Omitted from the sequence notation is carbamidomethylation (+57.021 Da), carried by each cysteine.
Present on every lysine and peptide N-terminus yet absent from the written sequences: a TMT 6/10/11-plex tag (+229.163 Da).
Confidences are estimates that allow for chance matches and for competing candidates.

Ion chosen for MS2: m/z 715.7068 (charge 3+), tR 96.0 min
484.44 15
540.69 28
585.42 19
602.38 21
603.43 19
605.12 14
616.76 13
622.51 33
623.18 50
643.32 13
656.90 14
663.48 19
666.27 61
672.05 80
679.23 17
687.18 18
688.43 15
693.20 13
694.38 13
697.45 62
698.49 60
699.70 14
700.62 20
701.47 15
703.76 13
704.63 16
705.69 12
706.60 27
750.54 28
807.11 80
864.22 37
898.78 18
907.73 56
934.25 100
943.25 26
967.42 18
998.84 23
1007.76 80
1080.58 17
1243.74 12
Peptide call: TVTAFW[+31.9898]LYQQLNSAEL - low
Measured neutral mass: 2144.099 Da
Ions assigned: 602.38 (b4), 967.42 (b6), 484.44 (b6 2+), 1080.58 (b7), 1243.74 (b8), 622.51 (b8 2+), 750.54 (b10 2+), 807.11 (b11 2+), 864.22 (b12 2+), 907.73 (b13 2+), 943.25 (b14 2+), 1007.76 (b15 2+), 934.25 (b14-H2O 2+)

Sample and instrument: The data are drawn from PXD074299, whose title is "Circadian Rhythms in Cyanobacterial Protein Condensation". The specimen is from Synechococcus elongatus PCC 7942 = FACHB-805. The sample: strain: PCC 7942; time: dawn; extract: insoluble pellet fraction. Protease for the digest: trypsin. Acquisition details: instrument Orbitrap Fusion Lumos, fragmentation CID. Expect fragment mass errors of up to 0.5 m/z.